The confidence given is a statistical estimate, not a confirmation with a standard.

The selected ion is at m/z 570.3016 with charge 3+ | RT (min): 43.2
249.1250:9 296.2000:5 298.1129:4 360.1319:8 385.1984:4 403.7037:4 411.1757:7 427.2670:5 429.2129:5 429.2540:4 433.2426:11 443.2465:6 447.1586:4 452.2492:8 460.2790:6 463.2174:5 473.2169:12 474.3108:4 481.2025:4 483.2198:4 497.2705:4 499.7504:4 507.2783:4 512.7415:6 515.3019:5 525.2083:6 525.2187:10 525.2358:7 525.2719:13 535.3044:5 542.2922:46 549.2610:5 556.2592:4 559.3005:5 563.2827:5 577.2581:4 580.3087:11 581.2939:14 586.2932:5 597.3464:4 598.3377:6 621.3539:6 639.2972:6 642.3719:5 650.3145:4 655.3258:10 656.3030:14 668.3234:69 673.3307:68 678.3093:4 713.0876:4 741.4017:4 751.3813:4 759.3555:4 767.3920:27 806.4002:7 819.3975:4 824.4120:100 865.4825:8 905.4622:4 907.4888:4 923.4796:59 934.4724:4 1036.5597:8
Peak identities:
452.2492 → y4
581.2939 → y5 +E
668.3234 → y6 +S
767.3920 → y7 +V
824.4120 → y8 +G
923.4796 → y9 +V
1036.5597 → y10 +I
673.3307 → b6
563.2827 → y5-18
650.3145 → y6-18
806.4002 → y8-18
403.7037 → y8-18^2
905.4622 → y9-18
655.3258 → b6-18
656.3030 → b6-17
249.1250 → FT internal
Top candidate: ALINNM(+15.99)IVGVSEGFTK 90%
Chemical formula: C75H125N19O24S; Error: -2.1 ppm; Intensity explained: 57%; Cleavages seen: 7 of 15; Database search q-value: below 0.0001; Source protein: Large ribosomal subunit protein uL6 (rplF, A0AAC9D4C9); Position in protein: 69-84; Observed mass: 1707.883 Da

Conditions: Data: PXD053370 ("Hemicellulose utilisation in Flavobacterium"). Sample species: Flavobacterium sp. F52. Recorded for this sample: material: whole cells; medium: minimal A medium with glucose. The peptides result from digestion with trypsin. Run on Orbitrap Fusion.